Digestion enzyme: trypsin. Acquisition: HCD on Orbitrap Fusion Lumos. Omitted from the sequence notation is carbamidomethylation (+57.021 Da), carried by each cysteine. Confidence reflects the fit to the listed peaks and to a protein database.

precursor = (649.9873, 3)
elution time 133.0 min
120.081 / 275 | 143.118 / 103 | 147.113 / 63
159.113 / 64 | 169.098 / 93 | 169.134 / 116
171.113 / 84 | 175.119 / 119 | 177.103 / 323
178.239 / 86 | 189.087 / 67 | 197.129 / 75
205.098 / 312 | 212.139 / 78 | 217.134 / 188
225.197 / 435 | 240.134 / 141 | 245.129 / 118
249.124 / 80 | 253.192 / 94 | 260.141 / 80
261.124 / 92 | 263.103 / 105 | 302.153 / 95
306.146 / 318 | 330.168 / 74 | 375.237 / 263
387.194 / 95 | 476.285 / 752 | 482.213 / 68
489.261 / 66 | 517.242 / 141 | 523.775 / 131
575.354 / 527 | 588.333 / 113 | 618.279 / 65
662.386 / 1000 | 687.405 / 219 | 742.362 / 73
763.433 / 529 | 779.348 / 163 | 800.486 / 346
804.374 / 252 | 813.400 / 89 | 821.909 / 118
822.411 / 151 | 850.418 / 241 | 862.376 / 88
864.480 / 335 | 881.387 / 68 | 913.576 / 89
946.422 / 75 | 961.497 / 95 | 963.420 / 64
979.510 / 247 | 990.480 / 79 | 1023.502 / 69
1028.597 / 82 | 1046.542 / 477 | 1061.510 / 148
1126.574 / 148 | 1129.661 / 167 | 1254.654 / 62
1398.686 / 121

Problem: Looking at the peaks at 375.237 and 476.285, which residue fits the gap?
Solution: The difference is 101.048, which corresponds to threonine (T), residue mass 101.048.

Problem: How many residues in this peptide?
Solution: The peptide is 19 residues long.

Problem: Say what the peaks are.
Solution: y6+ at 662.386, y4+ at 476.285, y7+ at 763.433, y5+ at 575.354, y8+ at 864.480, a2+ at 177.103, b3+ at 306.146, b2+ at 205.098, imm. F at 120.081, y3+ at 375.237, b9-H2O+ at 804.374, y9+ at 979.510, int. PF-CO at 217.134, y16++ M+1 at 822.411, y10+ at 1126.574, int. PFGSGA at 517.242, y14+ at 1398.686, y1+ at 175.119, y16++ at 821.909, int. PF at 245.129, int. FD at 263.103, int. PFG at 302.153, y9-H2O+ at 961.497, y16-NH3++ at 813.400, int. FT at 249.124, int. TS at 189.087

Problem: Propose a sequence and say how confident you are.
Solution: GFTPFGSGAFDTTSVTSIR (prob. 99%)

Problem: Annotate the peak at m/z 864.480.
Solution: The peak at m/z 864.480 is assigned to y8+, which represents the last 8 residues (TTSVTSIR), charge 1+.

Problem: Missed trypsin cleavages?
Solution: No site was missed.